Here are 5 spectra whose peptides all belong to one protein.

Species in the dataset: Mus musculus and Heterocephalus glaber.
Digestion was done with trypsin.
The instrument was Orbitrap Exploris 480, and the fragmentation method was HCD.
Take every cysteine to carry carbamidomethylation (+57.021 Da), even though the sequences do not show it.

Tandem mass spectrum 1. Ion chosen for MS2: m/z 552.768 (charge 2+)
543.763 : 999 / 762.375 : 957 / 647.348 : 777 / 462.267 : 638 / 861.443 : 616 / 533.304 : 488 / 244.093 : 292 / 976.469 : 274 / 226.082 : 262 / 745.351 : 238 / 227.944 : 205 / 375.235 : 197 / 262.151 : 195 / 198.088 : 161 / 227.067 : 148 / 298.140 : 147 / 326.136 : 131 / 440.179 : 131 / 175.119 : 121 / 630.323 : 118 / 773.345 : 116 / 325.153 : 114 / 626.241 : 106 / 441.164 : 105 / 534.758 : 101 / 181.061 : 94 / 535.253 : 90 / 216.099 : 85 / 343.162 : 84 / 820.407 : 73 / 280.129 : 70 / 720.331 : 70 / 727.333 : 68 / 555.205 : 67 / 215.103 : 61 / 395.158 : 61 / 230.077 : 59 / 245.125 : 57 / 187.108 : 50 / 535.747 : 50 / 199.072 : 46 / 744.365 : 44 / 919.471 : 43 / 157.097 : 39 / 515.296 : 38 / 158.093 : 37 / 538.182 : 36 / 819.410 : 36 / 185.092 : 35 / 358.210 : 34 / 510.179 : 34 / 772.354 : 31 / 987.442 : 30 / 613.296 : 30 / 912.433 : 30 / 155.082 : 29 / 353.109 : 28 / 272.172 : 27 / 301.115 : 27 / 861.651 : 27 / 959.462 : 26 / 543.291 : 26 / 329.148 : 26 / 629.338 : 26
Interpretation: QDVDNASLSR
Reliability: 0.99
Also possible: n/a
Marked peaks: 158.093 -> y1-NH3 | 175.119 -> y1 | 187.108 -> internal DV-CO | 215.103 -> internal DV | 216.099 -> a2 | 226.082 -> b2-H2O | 227.067 -> b2-NH3 | 230.077 -> internal DN | 244.093 -> b2 | 245.125 -> y2-NH3 | 262.151 -> y2 | 301.115 -> internal DNA | 325.153 -> b3-H2O | 326.136 -> b3-NH3 | 329.148 -> internal VDN | 343.162 -> b3 | 358.210 -> y3-NH3 | 375.235 -> y3 | 440.179 -> b4-H2O | 441.164 -> b4-NH3 | 462.267 -> y4 | 515.296 -> y5-H2O | 533.304 -> y5 | 543.763 -> parent-H2O++ | 555.205 -> b5-NH3 | 626.241 -> b6-NH3 | 629.338 -> y6-H2O | 630.323 -> y6-NH3 | 647.348 -> y6 | 744.365 -> y7-H2O | 745.351 -> y7-NH3 | 762.375 -> y7 | 861.443 -> y8 | 976.469 -> y9

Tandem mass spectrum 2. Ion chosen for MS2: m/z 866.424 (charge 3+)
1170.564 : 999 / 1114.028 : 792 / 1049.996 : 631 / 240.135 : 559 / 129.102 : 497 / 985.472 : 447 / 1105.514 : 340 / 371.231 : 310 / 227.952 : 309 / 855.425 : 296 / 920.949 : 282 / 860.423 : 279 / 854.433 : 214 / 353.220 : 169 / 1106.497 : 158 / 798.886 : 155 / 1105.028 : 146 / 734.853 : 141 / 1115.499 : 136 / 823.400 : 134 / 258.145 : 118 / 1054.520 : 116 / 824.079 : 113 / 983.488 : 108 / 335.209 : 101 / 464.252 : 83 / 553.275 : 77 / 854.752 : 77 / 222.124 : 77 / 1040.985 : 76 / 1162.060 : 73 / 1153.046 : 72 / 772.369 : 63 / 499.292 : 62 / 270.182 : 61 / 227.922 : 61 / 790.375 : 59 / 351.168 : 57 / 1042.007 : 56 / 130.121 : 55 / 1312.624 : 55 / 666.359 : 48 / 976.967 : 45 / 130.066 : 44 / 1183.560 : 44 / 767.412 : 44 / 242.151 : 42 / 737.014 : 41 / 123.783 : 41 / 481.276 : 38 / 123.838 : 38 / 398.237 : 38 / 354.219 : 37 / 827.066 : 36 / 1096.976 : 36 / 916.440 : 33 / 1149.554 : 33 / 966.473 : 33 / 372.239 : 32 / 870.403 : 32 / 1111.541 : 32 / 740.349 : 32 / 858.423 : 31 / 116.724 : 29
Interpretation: EKLQEEMLQREEAESTLQSYR
Reliability: 0.99
Also possible: n/a
Marked peaks: 240.135 -> b2-H2O | 242.151 -> internal LQ | 258.145 -> b2 | 353.220 -> b3-H2O | 371.231 -> b3 | 481.276 -> b4-H2O | 499.292 -> b4 | 553.275 -> y4 | 666.359 -> y5 | 734.853 -> y12++ | 740.349 -> b6-NH3 | 767.412 -> y6 | 772.369 -> b12++ | 790.375 -> y13-NH3++ | 798.886 -> y13++ | 854.433 -> y7 | 855.425 -> y14++ | 860.423 -> parent-H2O+++ | 870.403 -> b7-H2O | 920.949 -> y15++ | 966.473 -> b16++ | 976.967 -> y16-NH3++ | 983.488 -> y8 | 985.472 -> y16++ | 1040.985 -> y17-H2O++ | 1049.996 -> y17++ | 1054.520 -> y9 | 1105.028 -> y18-H2O++ | 1105.514 -> y18-NH3++ | 1111.541 -> b9-H2O | 1114.028 -> y18++ | 1162.060 -> y19-NH3++ | 1170.564 -> y19++ | 1183.560 -> y10 | 1312.624 -> y11

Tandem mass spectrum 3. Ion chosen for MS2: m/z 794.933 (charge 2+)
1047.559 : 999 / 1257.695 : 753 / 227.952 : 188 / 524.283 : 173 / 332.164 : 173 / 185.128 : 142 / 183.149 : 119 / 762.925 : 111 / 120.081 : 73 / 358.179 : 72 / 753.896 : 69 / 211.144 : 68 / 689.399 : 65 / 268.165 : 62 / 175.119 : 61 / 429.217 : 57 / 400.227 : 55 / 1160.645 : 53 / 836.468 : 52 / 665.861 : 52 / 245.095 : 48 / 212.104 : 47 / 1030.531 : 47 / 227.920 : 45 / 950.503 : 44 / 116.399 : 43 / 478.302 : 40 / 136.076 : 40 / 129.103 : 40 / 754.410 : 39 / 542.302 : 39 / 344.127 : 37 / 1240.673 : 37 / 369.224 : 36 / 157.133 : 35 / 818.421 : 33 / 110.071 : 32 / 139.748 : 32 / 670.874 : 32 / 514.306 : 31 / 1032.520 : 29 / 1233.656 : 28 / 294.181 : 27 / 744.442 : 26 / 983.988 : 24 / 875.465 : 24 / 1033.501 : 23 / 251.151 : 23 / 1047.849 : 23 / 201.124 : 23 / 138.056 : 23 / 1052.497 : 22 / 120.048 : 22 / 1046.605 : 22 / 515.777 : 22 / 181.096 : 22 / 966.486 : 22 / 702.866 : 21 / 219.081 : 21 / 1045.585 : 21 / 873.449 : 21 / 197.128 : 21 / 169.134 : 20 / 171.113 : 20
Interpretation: IAM(+15.99)PLPNFSSLNLR
Reliability: 0.99
Also possible: n/a
Marked peaks: 120.081 -> imm F | 157.133 -> a2 | 175.119 -> y1 | 183.149 -> internal PL-CO | 185.128 -> b2 | 201.124 -> internal SL | 211.144 -> internal PL | 212.104 -> internal PN | 219.081 -> internal AM(+15.99) | 245.095 -> internal M(+15.99)P | 268.165 -> b3-CH4SO | 332.164 -> b3 | 358.179 -> internal M(+15.99)PL | 429.217 -> b4 | 478.302 -> b5-CH4SO | 514.306 -> a5 | 524.283 -> y9++ | 542.302 -> b5 | 670.874 -> y12-CH4SO++ | 689.399 -> y6 | 702.866 -> y12++ | 762.925 -> parent-CH4SO++ | 836.468 -> y7 | 950.503 -> y8 | 1030.531 -> y9-NH3 | 1047.559 -> y9 | 1160.645 -> y10 | 1240.673 -> y11-NH3 | 1257.695 -> y11

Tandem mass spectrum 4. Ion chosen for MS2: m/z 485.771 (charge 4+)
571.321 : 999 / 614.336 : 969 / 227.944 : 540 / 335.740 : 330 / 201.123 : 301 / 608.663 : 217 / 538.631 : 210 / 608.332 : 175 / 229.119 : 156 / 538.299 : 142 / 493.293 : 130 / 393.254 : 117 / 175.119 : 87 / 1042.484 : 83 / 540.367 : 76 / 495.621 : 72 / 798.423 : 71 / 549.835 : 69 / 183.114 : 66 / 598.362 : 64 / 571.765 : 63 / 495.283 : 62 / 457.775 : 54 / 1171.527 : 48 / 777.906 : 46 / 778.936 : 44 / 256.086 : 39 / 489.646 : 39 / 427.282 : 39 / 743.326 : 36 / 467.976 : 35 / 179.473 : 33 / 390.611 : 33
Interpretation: VEVERDNLAEDILRLR
Reliability: 0.99
Also possible: n/a
Marked peaks: 175.119 -> y1 | 201.123 -> a2 | 229.119 -> b2 | 335.740 -> y5++ | 393.254 -> y6++ | 427.282 -> y3-NH3 | 457.775 -> y7++ | 493.293 -> y8++ | 495.283 -> y12+++ | 495.621 -> y12+++ isotope | 538.299 -> y13+++ | 538.631 -> y13+++ isotope | 540.367 -> y4-NH3 | 549.835 -> y9++ | 571.321 -> y14+++ | 614.336 -> y15+++ | 798.423 -> y13-NH3++

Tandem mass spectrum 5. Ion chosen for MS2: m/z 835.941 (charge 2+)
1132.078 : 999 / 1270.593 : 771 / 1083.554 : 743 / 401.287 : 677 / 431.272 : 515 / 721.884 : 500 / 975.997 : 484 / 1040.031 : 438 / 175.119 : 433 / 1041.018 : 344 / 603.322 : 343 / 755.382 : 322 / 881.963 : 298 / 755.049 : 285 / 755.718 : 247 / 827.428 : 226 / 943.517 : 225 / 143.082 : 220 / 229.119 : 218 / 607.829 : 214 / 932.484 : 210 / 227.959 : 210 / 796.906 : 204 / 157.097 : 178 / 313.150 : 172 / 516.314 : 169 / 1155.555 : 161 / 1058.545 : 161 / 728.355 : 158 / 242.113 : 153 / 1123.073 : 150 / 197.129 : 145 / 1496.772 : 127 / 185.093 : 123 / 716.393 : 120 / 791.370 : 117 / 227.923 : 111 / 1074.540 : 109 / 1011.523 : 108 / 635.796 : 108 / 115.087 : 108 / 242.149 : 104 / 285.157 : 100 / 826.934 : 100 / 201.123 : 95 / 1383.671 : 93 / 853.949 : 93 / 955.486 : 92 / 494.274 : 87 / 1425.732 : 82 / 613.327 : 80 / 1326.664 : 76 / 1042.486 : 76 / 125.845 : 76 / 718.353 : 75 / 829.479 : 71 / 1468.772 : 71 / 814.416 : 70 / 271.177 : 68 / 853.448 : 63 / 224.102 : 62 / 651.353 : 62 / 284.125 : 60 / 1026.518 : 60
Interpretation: VEVERDNLAEDILR
Reliability: 0.99
Also possible: n/a
Marked peaks: 175.119 -> y1 | 201.123 -> a2 | 229.119 -> b2 | 271.177 -> y2-NH3 | 401.287 -> y3 | 516.314 -> y4 | 607.829 -> y10++ | 613.327 -> b5 | 635.796 -> b11++ | 716.393 -> y6 | 721.884 -> y12++ | 728.355 -> b6 | 826.934 -> parent-H2O++ | 827.428 -> parent-NH3++ | 829.479 -> y7 | 943.517 -> y8 | 955.486 -> b8 | 1026.518 -> b9 | 1058.545 -> y9 | 1155.555 -> b10 | 1270.593 -> b11 | 1326.664 -> y11-NH3 | 1383.671 -> b12 | 1425.732 -> y12-NH3 | 1468.772 -> a13 | 1496.772 -> b13
Likely interfering peptide: AAVPSGASTGIYEALELRDGDKQR (3+, m/z 835.43): 143.082 -> b2 | 242.149 -> b3 | 431.272 -> y3 | 603.322 -> y5 | 718.353 -> y6

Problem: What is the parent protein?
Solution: Vimentin (Vim, E3VX82, Heterocephalus glaber).

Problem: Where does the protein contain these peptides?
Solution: VEVERDNLAEDILR (171-184), VEVERDNLAEDILRLR (171-186), EKLQEEMLQREEAESTLQSYR (187-207), QDVDNASLSR (208-217), IAMPLPNFSSLNLR (411-424).

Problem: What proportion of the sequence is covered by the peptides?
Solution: They cover 13% of the protein, 61 of its 466 residues.